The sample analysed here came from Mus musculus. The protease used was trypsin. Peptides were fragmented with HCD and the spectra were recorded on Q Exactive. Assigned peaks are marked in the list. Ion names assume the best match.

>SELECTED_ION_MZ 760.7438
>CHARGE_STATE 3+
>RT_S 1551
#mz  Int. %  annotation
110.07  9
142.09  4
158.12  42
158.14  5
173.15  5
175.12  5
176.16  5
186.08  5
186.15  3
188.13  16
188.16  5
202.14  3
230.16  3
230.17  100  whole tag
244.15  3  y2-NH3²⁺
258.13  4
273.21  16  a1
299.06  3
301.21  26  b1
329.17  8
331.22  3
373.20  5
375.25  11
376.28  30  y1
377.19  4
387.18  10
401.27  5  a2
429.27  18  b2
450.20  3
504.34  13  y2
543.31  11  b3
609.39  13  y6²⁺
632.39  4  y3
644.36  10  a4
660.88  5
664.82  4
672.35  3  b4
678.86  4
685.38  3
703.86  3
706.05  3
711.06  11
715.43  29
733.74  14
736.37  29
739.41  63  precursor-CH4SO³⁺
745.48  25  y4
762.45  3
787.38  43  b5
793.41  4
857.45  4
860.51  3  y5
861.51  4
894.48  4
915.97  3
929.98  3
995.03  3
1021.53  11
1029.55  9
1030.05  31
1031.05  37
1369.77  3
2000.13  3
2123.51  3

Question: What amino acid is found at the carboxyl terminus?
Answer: K, that is, lysine.

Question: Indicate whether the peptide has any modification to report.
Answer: Yes, the peptide is modified: a TMT 6/10/11-plex tag on the N-terminus, oxidation on M6, a TMT 6/10/11-plex tag on K8 and a TMT 6/10/11-plex tag on K13.

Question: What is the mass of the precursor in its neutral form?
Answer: Mass (neutral) 2279.210 Da, computed as (m/z − 1.00728) × 3.

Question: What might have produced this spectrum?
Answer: {"[TMT6plex]-AQNEDM[Oxidation]EK[TMT6plex]DLQQK[TMT6plex]": "99%"}

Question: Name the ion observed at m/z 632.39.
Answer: The peak at m/z 632.39 comes from y3, that is, the last 3 residues (QQK), charge 1+.

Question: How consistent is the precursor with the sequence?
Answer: The deviation from the calculated m/z of 760.7418 is +2.6 ppm.

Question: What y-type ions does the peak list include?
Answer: y1, y2, y3, y4, y5 and y6.

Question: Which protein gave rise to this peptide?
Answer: Laminin subunit alpha-2 (Lama2, Q60675), residues 1759 to 1771.